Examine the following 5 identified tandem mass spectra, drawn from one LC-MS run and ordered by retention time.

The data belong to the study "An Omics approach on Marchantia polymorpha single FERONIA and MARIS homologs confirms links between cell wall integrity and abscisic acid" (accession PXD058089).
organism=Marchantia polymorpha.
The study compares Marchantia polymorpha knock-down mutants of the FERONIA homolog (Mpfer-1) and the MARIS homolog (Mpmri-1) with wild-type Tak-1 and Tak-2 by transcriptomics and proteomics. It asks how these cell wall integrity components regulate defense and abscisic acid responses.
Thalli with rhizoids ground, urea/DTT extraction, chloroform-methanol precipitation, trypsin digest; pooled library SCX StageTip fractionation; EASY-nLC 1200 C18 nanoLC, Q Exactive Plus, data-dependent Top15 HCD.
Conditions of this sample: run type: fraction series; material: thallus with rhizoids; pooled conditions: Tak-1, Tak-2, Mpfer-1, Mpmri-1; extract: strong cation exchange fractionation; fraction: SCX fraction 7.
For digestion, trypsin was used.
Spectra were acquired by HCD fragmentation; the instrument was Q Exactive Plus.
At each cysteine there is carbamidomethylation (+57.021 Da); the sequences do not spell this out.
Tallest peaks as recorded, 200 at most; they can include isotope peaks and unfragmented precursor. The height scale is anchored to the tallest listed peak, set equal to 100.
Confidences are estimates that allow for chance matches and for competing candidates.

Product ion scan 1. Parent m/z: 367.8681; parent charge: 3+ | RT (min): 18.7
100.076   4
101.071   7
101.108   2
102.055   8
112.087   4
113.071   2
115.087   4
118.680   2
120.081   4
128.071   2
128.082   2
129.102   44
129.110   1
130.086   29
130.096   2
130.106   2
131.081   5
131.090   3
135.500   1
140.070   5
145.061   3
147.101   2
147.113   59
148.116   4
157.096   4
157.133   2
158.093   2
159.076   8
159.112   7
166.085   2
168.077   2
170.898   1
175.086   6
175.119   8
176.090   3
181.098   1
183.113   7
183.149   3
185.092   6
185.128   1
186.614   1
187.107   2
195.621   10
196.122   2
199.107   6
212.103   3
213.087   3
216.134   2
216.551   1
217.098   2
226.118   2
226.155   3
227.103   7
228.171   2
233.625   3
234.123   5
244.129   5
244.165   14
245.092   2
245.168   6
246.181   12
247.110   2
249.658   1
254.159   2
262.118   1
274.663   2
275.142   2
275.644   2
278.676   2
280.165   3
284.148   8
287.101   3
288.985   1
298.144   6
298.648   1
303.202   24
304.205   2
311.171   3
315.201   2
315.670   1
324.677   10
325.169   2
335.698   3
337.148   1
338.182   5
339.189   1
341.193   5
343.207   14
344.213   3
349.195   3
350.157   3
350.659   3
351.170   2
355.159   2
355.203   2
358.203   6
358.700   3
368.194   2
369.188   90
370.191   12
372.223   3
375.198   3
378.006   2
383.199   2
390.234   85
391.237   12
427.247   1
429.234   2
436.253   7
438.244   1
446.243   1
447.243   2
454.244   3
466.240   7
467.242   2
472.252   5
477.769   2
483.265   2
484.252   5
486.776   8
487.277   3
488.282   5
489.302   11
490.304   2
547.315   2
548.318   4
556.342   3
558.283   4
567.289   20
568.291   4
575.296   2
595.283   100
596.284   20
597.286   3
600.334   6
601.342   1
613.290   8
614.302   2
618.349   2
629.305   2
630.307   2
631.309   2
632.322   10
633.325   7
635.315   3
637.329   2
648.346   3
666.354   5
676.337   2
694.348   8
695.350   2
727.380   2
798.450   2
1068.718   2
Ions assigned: y1 (147.113); y2 (246.181); y3 (303.202); y4 (390.234); y4 2+ (195.621); y5 (489.302); y6 (618.349); y7 2+ (358.203); y8 2+ (436.253); y9 2+ (486.776); b4 (484.252); b5 (613.290); y1-H2O (129.102); y1-NH3 (130.086); y2-H2O (228.171); y4-H2O (372.223); y4-H2O 2+ (186.614); y4-NH3 2+ (187.107); y6-H2O (600.334); y7-H2O 2+ (349.195); y8-H2O 2+ (427.247); y9-H2O 2+ (477.769); b2-H2O (213.087); b4-H2O (466.240); b4-H2O 2+ (233.625); b5-H2O (595.283); b5-H2O 2+ (298.144); b6-H2O (694.348); a1 (102.055); int SG (145.061); int GV (157.096); int PE-CO (199.107); int VSG-H2O (226.118); int PE (227.103); int VSG (244.129); int RP (254.159); imm. K (101.108); imm. R-NH3 (112.087); y1 iso1 (148.116); y4 2+ iso1 (196.122); b5-H2O 2+ iso1 (298.648); y3 iso1 (304.205); y4 iso1 (391.237); b4-H2O iso1 (467.242); y9 2+ iso1 (487.277); y5 iso1 (490.304); b5-H2O iso1 (596.284); b5-H2O iso2 (597.286); y6-H2O iso1 (601.342); b6-H2O iso1 (695.350)
Candidate sequences: {"ETRPEVSGVK": "99%"}
Mass error: -0.1 ppm; Matched intensity: 55%; Neutral mass: 1100.582 Da; Residues the ladder does not order: none

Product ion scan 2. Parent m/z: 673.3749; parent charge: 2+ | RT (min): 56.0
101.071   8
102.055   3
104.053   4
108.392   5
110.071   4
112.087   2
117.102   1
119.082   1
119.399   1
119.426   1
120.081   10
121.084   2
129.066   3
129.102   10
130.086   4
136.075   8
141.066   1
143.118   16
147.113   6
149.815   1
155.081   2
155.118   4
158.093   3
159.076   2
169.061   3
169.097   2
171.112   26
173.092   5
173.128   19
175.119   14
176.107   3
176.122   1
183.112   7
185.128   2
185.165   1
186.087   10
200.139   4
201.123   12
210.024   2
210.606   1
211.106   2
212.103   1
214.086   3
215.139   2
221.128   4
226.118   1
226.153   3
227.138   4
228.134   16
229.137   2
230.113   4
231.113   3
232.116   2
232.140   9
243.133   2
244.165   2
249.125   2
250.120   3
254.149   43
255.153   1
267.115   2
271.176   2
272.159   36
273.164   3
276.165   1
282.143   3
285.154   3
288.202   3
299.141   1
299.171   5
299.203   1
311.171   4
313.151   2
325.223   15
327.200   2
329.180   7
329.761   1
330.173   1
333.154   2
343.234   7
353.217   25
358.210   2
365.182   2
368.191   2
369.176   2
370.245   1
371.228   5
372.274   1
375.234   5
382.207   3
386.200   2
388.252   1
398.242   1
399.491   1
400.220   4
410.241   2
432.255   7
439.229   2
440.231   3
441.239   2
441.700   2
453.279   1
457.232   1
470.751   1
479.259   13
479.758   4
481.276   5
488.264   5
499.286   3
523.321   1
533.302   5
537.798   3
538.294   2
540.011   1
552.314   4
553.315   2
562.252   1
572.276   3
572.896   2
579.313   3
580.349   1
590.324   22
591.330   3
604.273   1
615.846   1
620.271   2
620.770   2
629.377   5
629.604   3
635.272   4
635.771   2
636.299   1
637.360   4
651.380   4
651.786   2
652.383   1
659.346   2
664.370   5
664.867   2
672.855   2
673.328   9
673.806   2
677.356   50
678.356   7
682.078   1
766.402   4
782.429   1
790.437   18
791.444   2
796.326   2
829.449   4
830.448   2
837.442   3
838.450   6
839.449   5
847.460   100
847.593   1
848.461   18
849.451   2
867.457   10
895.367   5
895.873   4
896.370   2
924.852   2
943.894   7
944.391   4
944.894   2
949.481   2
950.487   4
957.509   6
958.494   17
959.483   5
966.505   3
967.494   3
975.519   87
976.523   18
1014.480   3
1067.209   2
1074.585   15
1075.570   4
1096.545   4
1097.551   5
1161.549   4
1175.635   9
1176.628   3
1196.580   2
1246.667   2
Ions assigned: y1 (175.119); y2 (288.202); y3 (375.234); y4 (432.255); y5 (533.302); y6 (590.324); y7 (677.356); y8 (790.437); y9 (847.460); y10 (975.519); y10 2+ (488.264); y11 (1074.585); y11 2+ (537.798); y12 (1175.635); y13 (1246.667); b2 (171.112); b3 (272.159); b4 (371.228); b5 (499.286); y1-NH3 (158.093); y2-NH3 (271.176); y3-NH3 (358.210); y7-H2O (659.346); y7-H2O 2+ (330.173); y9-H2O (829.449); y10-H2O (957.509); y10-NH3 (958.494); y10-H2O 2+ (479.259); y12-H2O 2+ (579.313); b3-H2O (254.149); b4-H2O (353.217); b5-H2O (481.276); b7-H2O (651.380); a2 (143.118); a3 (244.165); a4 (343.234); p-H2O 2+ (664.370); int GT-H2O (141.066); int AT-H2O (155.081); int GT (159.076); int AT (173.092); int TV-CO (173.128); int TV-H2O (183.112); int QG (186.087); int VQ-CO (200.139); int TV (201.123); int VQ (228.134); int VQG (285.154); int QGL (299.171); int TVQ-H2O (311.171); int TVQ (329.180); int TVQG (386.200); int VQGL (398.242); int ATVQ (400.220); imm. Q (101.071); imm. R-NH3 (112.087); y1 iso1 (176.122); int VQ iso1 (229.137); b3-H2O iso1 (255.153); b3 iso1 (273.164); y10-H2O 2+ iso1 (479.758); y11 2+ iso1 (538.294); y6 iso1 (591.330); b7-H2O iso1 (652.383); p-H2O 2+ iso1 (664.867); y7 iso1 (678.356); y8 iso1 (791.444); y9-H2O iso1 (830.448); y9 iso1 (848.461); y10 iso1 (976.523)
Candidate sequences: {"VATVQGLSGTGSLR": "99%"}
Mass error: -0.7 ppm; Matched intensity: 68%; Neutral mass: 1344.735 Da; Residues the ladder does not order: none

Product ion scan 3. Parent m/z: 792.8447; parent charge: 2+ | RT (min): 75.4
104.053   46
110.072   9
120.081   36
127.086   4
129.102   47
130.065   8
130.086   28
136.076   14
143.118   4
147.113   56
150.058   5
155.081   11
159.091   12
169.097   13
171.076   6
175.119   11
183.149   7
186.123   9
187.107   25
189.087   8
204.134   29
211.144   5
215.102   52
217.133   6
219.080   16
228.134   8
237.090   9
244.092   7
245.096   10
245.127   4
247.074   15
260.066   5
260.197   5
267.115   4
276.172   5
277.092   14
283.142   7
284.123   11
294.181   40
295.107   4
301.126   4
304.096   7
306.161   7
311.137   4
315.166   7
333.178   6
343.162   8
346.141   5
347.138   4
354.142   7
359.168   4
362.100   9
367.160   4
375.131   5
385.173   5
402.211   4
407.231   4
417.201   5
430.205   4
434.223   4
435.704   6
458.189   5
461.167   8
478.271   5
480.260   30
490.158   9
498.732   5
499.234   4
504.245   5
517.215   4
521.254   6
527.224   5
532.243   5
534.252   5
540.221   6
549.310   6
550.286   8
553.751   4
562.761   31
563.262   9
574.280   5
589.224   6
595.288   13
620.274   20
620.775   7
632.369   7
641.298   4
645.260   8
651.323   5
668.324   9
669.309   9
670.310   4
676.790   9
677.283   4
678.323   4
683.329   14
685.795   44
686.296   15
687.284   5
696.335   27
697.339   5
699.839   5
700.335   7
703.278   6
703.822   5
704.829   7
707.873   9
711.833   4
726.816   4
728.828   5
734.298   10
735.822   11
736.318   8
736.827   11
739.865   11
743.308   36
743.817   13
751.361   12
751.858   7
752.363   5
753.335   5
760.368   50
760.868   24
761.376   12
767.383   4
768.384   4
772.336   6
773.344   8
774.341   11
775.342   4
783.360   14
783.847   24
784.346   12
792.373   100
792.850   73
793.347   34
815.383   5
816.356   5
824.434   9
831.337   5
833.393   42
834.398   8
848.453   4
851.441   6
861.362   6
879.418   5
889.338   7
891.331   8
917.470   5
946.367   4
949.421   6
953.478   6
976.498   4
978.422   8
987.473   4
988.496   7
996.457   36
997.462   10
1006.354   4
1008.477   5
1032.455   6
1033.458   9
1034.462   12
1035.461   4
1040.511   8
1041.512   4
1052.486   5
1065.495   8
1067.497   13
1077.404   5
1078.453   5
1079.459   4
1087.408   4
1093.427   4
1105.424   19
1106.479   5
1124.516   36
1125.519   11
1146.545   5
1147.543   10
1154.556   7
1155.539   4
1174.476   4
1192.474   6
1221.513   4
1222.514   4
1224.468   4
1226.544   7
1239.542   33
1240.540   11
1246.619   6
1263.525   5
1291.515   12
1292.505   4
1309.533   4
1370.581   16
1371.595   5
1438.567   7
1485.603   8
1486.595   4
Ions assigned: y1 (147.113); y2 (294.181); y3 (480.260); y4 (595.288); y5 (696.335); y6 (833.393); y6 2+ (417.201); y7 (996.457); y7 2+ (498.732); y8 (1067.497); y8 2+ (534.252); y9 (1124.516); y9 2+ (562.761); y10 (1239.542); y10 2+ (620.274); y11 (1370.581); y11 2+ (685.795); y12 (1485.603); y12 2+ (743.308); b2 (215.102); b3 (346.141); b4 (461.167); b6 (589.224); b10 (1105.424); b11 (1291.515); b12 (1438.567); y1-H2O (129.102); y1-NH3 (130.086); y2-H2O (276.172); y5-H2O (678.323); y6-H2O (815.383); y9-H2O 2+ (553.751); y11-H2O 2+ (676.790); y11-NH3 2+ (677.283); y12-H2O 2+ (734.298); b10-H2O (1087.408); a2 (187.107); int DM-CO (219.080); int DGA (244.092); int DM (247.074); int MDG (304.096); int HTD (354.142); int DMD (362.100); int MDGA (375.131); int HTDW (540.221); imm. M (104.053); imm. H (110.072); imm. F (120.081); imm. Y (136.076); imm. W (159.091); y7 2+ iso1 (499.234); y9 2+ iso1 (563.262); y10 2+ iso1 (620.775); y11 2+ iso1 (686.296); y5 iso1 (697.339); y6 iso1 (834.398); y7 iso1 (997.462); y9 iso1 (1125.519); y10 iso1 (1240.540); y11 iso1 (1371.595); y12 iso1 (1486.595)
Candidate sequences: {"VDMDGAYHTDWFK": "99%"}
Mass error: +2.1 ppm; Matched intensity: 47%; Neutral mass: 1583.675 Da; Residues the ladder does not order: none

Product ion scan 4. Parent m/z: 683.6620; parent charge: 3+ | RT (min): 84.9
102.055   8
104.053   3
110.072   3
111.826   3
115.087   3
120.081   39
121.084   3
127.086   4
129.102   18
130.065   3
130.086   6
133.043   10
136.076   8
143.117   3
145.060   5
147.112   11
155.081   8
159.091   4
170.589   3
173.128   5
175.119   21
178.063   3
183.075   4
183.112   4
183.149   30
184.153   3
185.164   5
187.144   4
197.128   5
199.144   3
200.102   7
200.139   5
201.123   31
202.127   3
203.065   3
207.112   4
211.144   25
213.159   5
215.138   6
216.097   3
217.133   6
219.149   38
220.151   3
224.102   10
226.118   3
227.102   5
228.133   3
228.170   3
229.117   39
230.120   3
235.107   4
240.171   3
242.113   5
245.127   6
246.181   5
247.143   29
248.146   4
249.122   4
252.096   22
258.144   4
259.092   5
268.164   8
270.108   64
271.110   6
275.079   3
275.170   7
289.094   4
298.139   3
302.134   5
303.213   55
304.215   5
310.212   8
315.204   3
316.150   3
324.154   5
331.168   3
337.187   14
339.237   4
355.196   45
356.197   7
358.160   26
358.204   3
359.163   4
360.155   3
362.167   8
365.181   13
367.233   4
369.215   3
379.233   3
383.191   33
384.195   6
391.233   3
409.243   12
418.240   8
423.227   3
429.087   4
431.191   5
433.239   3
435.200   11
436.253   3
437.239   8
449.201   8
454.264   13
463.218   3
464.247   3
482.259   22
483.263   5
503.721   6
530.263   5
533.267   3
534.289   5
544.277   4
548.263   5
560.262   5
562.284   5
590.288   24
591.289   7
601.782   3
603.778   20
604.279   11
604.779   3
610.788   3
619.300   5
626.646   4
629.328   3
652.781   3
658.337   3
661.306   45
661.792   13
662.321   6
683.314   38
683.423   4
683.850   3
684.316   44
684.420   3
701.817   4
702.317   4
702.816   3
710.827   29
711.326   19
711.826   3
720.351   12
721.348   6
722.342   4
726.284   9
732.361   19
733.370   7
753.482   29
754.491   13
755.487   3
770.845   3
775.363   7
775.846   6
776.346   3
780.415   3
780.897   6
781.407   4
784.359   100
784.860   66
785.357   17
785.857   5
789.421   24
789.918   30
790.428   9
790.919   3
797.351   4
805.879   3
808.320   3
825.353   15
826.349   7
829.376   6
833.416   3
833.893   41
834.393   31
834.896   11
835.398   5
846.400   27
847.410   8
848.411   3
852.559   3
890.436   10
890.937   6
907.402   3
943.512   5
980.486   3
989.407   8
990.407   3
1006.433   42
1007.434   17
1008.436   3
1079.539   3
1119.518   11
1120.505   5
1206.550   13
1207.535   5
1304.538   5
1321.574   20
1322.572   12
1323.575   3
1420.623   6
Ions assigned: y1 (175.119); y2 (303.213); y3 (418.240); y4 (533.267); y5 (590.288); y6 2+ (331.168); y7 (732.361); y8 (846.400); y9 (1006.433); y9 2+ (503.721); y10 (1119.518); y10 2+ (560.262); y11 (1206.550); y11 2+ (603.778); y12 (1321.574); y13 2+ (710.827); y14 2+ (784.359); y15 2+ (833.893); y16 2+ (890.436); b3 (270.108); b4 (383.191); b5 (482.259); b6 (629.328); y8-NH3 (829.376); y9-NH3 (989.407); y12-NH3 (1304.538); y12-NH3 2+ (652.781); y13-H2O 2+ (701.817); y14-NH3 2+ (775.846); b3-H2O (252.096); b4-H2O (365.181); b5-H2O (464.247); a2 (145.060); a3 (242.113); a4 (355.196); a5 (454.264); int GP-CO (127.086); int GP (155.081); int SL-CO (173.128); int SL-H2O (183.112); int PL-CO (183.149); int LV-CO (185.164); int AAG (200.102); int SL (201.123); int DS (203.065); int PL (211.144); int LV (213.159); int VF-CO (219.149); int VF (247.143); int GPL (268.164); int CN (275.079); int DSL-H2O (298.139); int VDS (302.134); int PLV (310.212); int DSL (316.150); int FVD (362.167); int GPLV (367.233); int FVDS (449.201); imm. F (120.081); imm. C(cam) (133.043); imm. F iso1 (121.084); int PL-CO iso1 (184.153); int SL iso1 (202.127); int VF-CO iso1 (220.151); int VF iso1 (248.146); b3 iso1 (271.110); y2 iso1 (304.215); a4 iso1 (356.197); b4 iso1 (384.195); b5 iso1 (483.263); y5 iso1 (591.289); y11 2+ iso1 (604.279); y11 2+ iso2 (604.779); y13-H2O 2+ iso1 (702.317); y13-H2O 2+ iso2 (702.816); y13 2+ iso1 (711.326); y13 2+ iso2 (711.826); y7 iso1 (733.370); y14-NH3 2+ iso1 (776.346); y14 2+ iso1 (784.860); y14 2+ iso2 (785.357); y14 2+ iso3 (785.857); y15 2+ iso1 (834.393); y15 2+ iso2 (834.896); y15 2+ iso3 (835.398); y8 iso1 (847.410); y8 iso2 (848.411); y16 2+ iso1 (890.937); y9-NH3 iso1 (990.407); y9 iso1 (1007.434); y9 iso2 (1008.436); y12 iso1 (1322.572); y12 iso2 (1323.575)
Candidate sequences: {"DGPLVFVDSLCNAAGDDKR": "99%"}
Mass error: +0.4 ppm; Matched intensity: 63%; Neutral mass: 2047.964 Da; Residues the ladder does not order: D1-P3

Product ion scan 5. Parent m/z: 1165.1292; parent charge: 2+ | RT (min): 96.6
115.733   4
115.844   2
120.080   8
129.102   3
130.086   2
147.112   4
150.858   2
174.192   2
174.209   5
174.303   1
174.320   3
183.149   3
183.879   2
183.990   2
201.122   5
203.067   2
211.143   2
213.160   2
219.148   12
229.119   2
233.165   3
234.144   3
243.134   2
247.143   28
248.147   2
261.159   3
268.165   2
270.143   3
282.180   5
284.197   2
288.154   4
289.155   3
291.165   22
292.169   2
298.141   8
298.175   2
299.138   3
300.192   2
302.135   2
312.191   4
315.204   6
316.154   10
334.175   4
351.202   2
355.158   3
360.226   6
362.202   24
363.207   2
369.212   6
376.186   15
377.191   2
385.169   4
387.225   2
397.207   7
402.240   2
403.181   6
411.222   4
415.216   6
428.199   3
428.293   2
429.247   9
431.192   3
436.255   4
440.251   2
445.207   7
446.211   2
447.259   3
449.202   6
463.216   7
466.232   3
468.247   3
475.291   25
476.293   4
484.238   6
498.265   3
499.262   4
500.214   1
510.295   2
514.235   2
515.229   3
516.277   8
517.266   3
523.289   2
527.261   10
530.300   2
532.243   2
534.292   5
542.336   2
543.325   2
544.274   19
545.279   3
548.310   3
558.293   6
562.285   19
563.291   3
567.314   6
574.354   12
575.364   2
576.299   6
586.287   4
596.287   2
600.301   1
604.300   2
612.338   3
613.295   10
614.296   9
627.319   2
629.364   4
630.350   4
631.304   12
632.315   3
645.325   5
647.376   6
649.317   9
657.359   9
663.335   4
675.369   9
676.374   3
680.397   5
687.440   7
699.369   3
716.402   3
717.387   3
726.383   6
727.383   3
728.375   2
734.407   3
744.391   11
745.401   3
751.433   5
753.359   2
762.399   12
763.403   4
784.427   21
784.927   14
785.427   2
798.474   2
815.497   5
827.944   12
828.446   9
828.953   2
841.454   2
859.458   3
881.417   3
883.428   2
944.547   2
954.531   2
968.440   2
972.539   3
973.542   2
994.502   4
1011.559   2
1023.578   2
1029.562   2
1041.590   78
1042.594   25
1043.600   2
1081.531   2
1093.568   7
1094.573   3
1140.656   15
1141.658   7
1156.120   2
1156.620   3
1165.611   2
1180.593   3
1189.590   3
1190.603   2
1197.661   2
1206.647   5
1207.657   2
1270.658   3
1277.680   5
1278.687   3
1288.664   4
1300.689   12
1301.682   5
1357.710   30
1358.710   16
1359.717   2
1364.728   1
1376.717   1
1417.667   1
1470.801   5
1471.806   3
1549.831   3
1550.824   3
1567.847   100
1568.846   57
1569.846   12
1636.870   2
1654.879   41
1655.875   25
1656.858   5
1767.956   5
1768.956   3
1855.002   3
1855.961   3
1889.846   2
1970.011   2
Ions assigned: y1 (147.112); y2 (234.144); y3 (291.165); y4 (362.202); y5 (475.291); y6 (574.354); y7 (687.440); y8 (815.497); y10 (1041.590); y11 (1140.656); y12 (1300.689); y13 (1357.710); y14 (1470.801); y15 (1567.847); y15 2+ (784.427); y16 (1654.879); y16 2+ (827.944); y17 (1767.956); y18 (1855.002); y19 (1970.011); b2 (247.143); b3 (360.226); b5 (562.285); b6 (675.369); b7 (762.399); b8 (859.458); b9 (972.539); b10 (1029.562); b11 (1189.590); b12 (1288.664); y1-H2O (129.102); y1-NH3 (130.086); y8-NH3 (798.474); y10-H2O (1023.578); y15-H2O (1549.831); y15-NH3 (1550.824); y16-H2O (1636.870); b5-H2O (544.274); b6-H2O (657.359); b7-H2O (744.391); b9-H2O (954.531); a2 (219.148); a5 (534.292); a6 (647.376); a7 (734.407); a9 (944.547); p-H2O 2+ (1156.120); int PL-CO (183.149); int SL (201.122); int DS (203.067); int PL (211.143); int LV (213.160); int ID (229.119); int FI-CO (233.165); int FI (261.159); int PLG (268.165); int SLS-H2O (270.143); int VLA (284.197); int SLS (288.154); int LSP (298.175); int PEQ (355.158); int FID (376.186); int DSLS (403.181); int FIDS (463.216); int PEQL (468.247); int PLGCV (527.261); int PEQLV (567.314); int PEQLVL (680.397); imm. F (120.080); b2 iso1 (248.147); y3 iso1 (292.169); y4 iso1 (363.207); int FID iso1 (377.191); y5 iso1 (476.293); b5-H2O iso1 (545.279); b5 iso1 (563.291); b6 iso1 (676.374); b7-H2O iso1 (745.401); b7 iso1 (763.403); y15 2+ iso1 (784.927); y15 2+ iso2 (785.427); y16 2+ iso1 (828.446); y16 2+ iso2 (828.953); b9 iso1 (973.542); y10 iso1 (1042.594); y10 iso2 (1043.600); y11 iso1 (1141.658); p-H2O 2+ iso1 (1156.620); b11 iso1 (1190.603); y12 iso1 (1301.682); y13 iso1 (1358.710); y13 iso2 (1359.717); y14 iso1 (1471.806); y15 iso1 (1568.846); y15 iso2 (1569.846); y16 iso1 (1655.875); y17 iso1 (1768.956)
Candidate sequences: {"VFIDSLSPLGCVPEQLVLAGSK": "98%"}
Mass error: +1.7 ppm; Matched intensity: 72%; Neutral mass: 2328.244 Da; Residues the ladder does not order: V1-F2, P13-E14